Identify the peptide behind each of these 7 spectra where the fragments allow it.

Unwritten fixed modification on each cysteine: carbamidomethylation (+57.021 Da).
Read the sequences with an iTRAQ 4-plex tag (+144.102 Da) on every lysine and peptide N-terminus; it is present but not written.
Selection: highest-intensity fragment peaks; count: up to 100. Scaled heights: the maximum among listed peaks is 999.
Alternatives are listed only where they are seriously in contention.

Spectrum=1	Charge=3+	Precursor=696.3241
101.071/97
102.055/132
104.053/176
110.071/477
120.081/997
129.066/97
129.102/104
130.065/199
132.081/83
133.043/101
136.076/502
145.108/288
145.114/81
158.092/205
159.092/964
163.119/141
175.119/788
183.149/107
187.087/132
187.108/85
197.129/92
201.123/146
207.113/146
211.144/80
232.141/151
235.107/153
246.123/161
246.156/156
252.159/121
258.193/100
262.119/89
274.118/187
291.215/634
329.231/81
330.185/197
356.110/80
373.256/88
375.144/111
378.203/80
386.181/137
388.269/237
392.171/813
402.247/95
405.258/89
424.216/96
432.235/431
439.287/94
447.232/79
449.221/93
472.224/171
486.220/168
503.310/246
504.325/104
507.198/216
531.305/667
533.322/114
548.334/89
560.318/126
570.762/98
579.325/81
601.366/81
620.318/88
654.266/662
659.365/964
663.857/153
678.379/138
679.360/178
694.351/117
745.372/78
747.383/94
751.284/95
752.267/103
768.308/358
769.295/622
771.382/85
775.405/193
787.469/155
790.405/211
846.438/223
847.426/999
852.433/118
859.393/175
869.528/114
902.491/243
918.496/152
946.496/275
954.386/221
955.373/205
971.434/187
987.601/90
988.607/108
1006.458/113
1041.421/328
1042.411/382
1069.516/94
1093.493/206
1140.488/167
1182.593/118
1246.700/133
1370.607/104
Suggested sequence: TWVQMGVVSWN[+0.9840]FDCGR
Confidence in the match: 95%
Elemental formula: C90[13C]3H135N24[15N]O26S2 | Precursor error: -0.9 ppm | Matched intensity: 52% | Protein: Serine protease 46 (Prss46, Q5M8S2) | Location: 244-259 | Neutral mass: 2085.950 Da
Identified fragments: 101.071 [imm Q], 104.053 [imm M], 120.081 [imm F], 133.043 [imm C(cam)], 145.108 [tag ion], 158.092 [y1-NH3], 159.092 [imm W], 175.119 [y1], 187.108 [int VS], 232.141 [y2], 246.123 [int SW-CO], 246.156 [b1], 274.118 [int SW], 375.144 [y3-NH3], 392.171 [y3], 432.235 [b2], 503.310 [a3], 507.198 [y4], 531.305 [b3], 654.266 [y5], 659.365 [b4], 751.284 [y6-H2O], 752.267 [y6-NH3], 769.295 [y6], 790.405 [b5], 847.426 [b6], 918.496 [a7], 946.496 [b7], 955.373 [y7], 1042.411 [y8]

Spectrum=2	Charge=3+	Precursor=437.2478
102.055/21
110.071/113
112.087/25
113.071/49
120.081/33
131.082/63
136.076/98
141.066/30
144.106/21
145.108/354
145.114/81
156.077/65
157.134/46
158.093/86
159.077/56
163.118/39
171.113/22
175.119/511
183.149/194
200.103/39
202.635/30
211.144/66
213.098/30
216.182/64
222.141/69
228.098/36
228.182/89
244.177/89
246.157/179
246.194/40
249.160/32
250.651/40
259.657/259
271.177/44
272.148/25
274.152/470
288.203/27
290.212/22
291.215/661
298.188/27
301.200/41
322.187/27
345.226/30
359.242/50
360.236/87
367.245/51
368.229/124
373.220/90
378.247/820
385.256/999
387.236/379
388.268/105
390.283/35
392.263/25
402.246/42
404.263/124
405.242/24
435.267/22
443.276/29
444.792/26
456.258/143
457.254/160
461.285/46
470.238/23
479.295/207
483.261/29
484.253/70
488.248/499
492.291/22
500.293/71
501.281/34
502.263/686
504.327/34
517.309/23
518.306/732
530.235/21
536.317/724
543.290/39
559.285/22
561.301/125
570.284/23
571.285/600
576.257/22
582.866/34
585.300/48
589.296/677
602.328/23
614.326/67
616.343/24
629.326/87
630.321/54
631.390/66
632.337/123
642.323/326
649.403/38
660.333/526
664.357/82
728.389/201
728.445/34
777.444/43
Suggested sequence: YIPICPVFR isolated at M+1
Confidence in the match: 55%
Neutral mass: 1308.722 Da (M+1 peak)
Identified fragments: 112.087 [imm R-NH3], 120.081 [imm F], 136.076 [imm Y], 145.108 [tag ion], 158.093 [y1-NH3], 175.119 [y1], 259.657 [y4²⁺], 322.187 [y2], 500.293 [b3-H2O], 501.281 [y8²⁺], 518.306 [b3], 631.390 [b4]

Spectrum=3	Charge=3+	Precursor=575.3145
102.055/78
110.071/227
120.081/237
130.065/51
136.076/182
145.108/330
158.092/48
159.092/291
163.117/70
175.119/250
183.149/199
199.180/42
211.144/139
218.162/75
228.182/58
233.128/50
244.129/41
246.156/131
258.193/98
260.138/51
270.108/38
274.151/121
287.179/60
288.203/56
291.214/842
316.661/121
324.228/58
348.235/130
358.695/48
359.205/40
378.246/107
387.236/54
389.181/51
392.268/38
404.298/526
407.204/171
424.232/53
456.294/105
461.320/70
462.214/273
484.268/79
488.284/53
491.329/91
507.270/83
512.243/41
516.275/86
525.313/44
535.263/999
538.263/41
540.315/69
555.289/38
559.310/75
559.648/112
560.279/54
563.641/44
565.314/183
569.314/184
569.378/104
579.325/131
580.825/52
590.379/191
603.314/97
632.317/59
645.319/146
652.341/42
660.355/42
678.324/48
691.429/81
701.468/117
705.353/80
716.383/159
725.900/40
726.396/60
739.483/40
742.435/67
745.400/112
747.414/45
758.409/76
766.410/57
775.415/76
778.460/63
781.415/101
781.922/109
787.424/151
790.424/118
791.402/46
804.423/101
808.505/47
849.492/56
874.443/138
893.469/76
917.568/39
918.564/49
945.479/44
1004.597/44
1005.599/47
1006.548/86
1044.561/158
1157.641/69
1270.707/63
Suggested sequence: FDQPLEASTWLK isolated at M+1
Confidence in the match: 99%
Elemental formula: C75[13C]6H123N17[15N]2O22 | Matched intensity: 40% | Protein: Small ribosomal subunit protein mS29 (Dap3, Q9ER88) | Location: 171-182 | Neutral mass: 1722.922 Da (M+1 peak)
Identified fragments: 102.055 [imm E], 120.081 [imm F], 145.108 [tag ion], 159.092 [imm W], 287.179 [y3-NH3²⁺], 291.214 [y1], 404.298 [y2], 407.204 [b2], 507.270 [a3], 535.263 [b3], 590.379 [y3], 632.317 [b4], 691.429 [y4], 716.383 [y11²⁺], 745.400 [b5], 778.460 [y5], 849.492 [y6], 874.443 [b6], 945.479 [b7]

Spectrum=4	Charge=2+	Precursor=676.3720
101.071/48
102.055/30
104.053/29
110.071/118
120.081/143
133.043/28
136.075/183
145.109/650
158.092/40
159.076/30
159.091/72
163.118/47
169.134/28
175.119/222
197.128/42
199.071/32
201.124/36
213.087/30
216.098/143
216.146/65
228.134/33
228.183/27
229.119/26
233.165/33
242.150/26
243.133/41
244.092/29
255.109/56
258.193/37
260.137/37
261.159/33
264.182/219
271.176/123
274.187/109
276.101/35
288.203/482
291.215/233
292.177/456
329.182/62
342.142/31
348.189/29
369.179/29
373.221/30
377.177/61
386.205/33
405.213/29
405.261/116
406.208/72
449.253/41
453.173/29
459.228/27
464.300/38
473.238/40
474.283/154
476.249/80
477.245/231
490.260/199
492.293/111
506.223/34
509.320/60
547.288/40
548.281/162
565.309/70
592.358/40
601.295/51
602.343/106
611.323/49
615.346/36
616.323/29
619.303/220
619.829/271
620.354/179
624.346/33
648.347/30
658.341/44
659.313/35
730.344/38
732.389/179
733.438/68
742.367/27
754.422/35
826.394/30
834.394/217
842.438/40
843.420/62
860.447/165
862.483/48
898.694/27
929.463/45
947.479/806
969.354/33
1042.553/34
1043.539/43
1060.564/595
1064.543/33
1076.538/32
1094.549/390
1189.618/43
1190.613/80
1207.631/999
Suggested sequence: FLSQIESDRL
Confidence in the match: 99%
Elemental formula: C57[13C]3H98N15[15N]O19 | Precursor error: +2.2 ppm | Matched intensity: 53% | Neutral mass: 1350.729 Da
Identified fragments: 101.071 [imm Q], 102.055 [imm E], 120.081 [imm F], 145.109 [tag ion], 201.124 [int LS], 216.098 [int SQ], 242.150 [int QI], 243.133 [int IE], 264.182 [a1], 271.176 [y2-NH3], 288.203 [y2], 292.177 [b1], 329.182 [int LSQ], 386.205 [y3-NH3], 405.261 [b2], 464.300 [a3], 473.238 [y4-NH3], 474.283 [b3-H2O], 490.260 [y4], 492.293 [b3], 592.358 [a4], 601.295 [y5-H2O], 602.343 [b4-H2O], 619.303 [y5], 620.354 [b4], 732.389 [y6], 733.438 [b5], 842.438 [y7-H2O], 843.420 [y7-NH3], 860.447 [y7], 862.483 [b6], 929.463 [y8-H2O], 947.479 [y8], 1042.553 [y9-H2O], 1043.539 [y9-NH3], 1060.564 [y9], 1064.543 [b8]

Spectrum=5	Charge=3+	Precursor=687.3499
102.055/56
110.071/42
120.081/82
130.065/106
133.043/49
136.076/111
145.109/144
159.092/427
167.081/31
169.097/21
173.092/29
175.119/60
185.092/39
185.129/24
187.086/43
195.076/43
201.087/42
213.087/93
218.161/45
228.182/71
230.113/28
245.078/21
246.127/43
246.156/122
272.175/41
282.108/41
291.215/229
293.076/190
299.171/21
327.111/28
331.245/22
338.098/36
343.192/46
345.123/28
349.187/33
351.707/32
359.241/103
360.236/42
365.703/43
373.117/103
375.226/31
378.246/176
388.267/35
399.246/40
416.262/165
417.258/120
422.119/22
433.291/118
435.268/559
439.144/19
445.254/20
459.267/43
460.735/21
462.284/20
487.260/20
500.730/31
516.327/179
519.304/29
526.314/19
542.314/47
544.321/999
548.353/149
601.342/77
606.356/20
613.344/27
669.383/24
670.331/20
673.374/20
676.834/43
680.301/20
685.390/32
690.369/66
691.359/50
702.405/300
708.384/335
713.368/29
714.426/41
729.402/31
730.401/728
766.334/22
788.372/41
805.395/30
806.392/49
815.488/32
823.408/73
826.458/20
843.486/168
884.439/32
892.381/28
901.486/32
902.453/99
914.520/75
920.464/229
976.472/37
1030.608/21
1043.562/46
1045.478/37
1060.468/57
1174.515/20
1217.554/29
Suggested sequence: TLGQWIAEN[-17.0265]PDCLGSK
Confidence in the match: 90%
Elemental formula: C85[13C]6H142N22[15N]2O28S | Precursor error: -0.5 ppm | Matched intensity: 74% | Protein: Mannose-6-phosphate isomerase (Mpi, Q924M7) | Location: 70-85 | Neutral mass: 2059.028 Da
Identified fragments: 102.055 [imm E], 133.043 [imm C(cam)], 145.109 [tag ion], 159.092 [imm W], 167.081 [int N[-17.0265]P-CO], 173.092 [int AE-CO], 185.092 [int PD-CO], 185.129 [int IA], 195.076 [int N[-17.0265]P], 201.087 [int AE], 213.087 [int PD], 218.161 [a1], 246.156 [b1], 291.215 [y1], 299.171 [int LGQ], 331.245 [a2], 359.241 [b2], 360.236 [y2-H2O], 373.117 [int PDC], 378.246 [y2], 388.267 [a3], 416.262 [b3], 417.258 [y3-H2O], 435.268 [y3], 439.144 [int EN[-17.0265]PD], 460.735 [y7²⁺], 500.730 [y8-NH3²⁺], 516.327 [a4], 526.314 [b4-H2O], 544.321 [b4], 548.353 [y4], 690.369 [y5-H2O], 691.359 [y5-NH3], 702.405 [a5], 708.384 [y5], 713.368 [b5-NH3], 730.401 [b5], 805.395 [y6-H2O], 815.488 [a6], 823.408 [y6], 826.458 [b6-NH3], 843.486 [b6], 902.453 [y7-H2O], 914.520 [b7], 920.464 [y7], 1043.562 [b8], 1217.554 [y10]

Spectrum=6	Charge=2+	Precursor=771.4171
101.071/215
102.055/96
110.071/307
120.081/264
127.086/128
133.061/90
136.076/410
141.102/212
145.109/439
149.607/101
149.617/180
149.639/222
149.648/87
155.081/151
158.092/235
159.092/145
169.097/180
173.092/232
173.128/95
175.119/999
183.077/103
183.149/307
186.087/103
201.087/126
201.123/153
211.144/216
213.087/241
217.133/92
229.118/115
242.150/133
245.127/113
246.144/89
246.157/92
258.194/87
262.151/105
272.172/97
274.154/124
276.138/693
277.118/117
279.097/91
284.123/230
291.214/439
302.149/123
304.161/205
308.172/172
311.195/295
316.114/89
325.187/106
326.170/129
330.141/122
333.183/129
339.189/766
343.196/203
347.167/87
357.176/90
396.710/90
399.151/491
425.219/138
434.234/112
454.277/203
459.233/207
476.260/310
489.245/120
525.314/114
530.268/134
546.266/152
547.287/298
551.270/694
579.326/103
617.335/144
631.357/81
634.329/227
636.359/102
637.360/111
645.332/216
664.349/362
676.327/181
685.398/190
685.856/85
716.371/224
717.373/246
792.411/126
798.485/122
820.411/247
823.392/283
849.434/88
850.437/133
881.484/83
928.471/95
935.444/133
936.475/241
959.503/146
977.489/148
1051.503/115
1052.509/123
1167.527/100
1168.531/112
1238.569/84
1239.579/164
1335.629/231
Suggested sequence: TQDGVALEIQPLN
Confidence in the match: 90%
Elemental formula: C64[13C]3H112N17[15N]O23 | Precursor error: -1.4 ppm | Matched intensity: 13% | Protein: Plasma membrane calcium-transporting ATPase 4 (Atp2b4, Q6Q477) | Location: 316-328 | Neutral mass: 1540.820 Da
Identified fragments: 101.071 [imm Q], 102.055 [imm E], 133.061 [y1], 145.109 [tag ion], 229.118 [y2-NH3], 246.144 [y2], 246.157 [b1], 325.187 [y3-H2O], 326.170 [y3-NH3], 343.196 [y3], 489.245 [b3], 546.266 [b4], 617.335 [a5], 645.332 [b5], 716.371 [b6]

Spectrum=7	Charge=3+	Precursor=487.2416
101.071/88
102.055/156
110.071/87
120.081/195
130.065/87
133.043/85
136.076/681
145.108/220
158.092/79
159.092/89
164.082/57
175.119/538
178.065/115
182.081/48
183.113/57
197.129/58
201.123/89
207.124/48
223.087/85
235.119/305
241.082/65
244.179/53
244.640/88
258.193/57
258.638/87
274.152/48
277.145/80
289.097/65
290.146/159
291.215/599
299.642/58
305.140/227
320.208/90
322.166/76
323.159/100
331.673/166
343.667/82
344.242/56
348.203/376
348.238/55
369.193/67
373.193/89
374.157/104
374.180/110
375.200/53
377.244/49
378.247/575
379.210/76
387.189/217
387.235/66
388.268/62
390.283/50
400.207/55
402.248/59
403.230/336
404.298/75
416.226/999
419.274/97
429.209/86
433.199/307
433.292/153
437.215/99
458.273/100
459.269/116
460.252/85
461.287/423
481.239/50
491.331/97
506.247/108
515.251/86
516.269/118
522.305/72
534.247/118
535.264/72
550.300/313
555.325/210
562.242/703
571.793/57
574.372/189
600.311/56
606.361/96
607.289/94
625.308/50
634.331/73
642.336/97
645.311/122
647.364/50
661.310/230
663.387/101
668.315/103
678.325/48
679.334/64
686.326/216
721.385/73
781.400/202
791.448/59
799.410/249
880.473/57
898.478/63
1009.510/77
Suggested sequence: CQEVIN[-17.0265]WLDR
Confidence in the match: 75%
Neutral mass: 1458.703 Da
Identified fragments: 101.071 [imm Q], 102.055 [imm E], 133.043 [imm C(cam)], 145.108 [tag ion], 158.092 [y1-NH3], 159.092 [imm W], 175.119 [y1], 277.145 [a1], 290.146 [y2], 305.140 [b1], 343.667 [y5²⁺], 400.207 [y6²⁺], 403.230 [y3], 433.199 [b2], 481.239 [precursor-H2O³⁺], 534.247 [a3], 562.242 [b3], 661.310 [b4], 668.315 [y5-H2O], 686.326 [y5], 781.400 [y6-H2O], 799.410 [y6], 880.473 [y7-H2O], 898.478 [y7], 1009.510 [y8-H2O]

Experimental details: Species: Mus musculus. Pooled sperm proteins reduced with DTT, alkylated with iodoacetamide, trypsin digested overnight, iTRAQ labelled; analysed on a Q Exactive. Conditions of this sample: material: sperm; itraq mix: Cmtm4 knockout and wild type. Protease used: trypsin. The instrument was Q Exactive.